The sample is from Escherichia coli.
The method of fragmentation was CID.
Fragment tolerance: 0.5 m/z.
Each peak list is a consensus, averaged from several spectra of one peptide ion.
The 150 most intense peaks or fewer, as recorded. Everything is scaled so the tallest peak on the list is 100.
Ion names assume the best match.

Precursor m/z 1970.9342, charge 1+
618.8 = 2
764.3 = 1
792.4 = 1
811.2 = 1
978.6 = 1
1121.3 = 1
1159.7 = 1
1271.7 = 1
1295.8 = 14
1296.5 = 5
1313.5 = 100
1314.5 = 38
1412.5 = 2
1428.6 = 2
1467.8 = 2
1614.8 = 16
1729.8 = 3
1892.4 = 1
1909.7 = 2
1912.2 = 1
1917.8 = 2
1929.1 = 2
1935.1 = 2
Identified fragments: 1295.8 = y11-H2O | 1313.5 = y11 | 1314.5 = y11+i | 1428.6 = y12 | 1467.8 = b13 | 1614.8 = y14 | 1729.8 = y15
Likeliest peptide: LKDGEDPGYTLYDLSER, 90%
Modified residues: none; Monoisotopic mass: 1969.9269 Da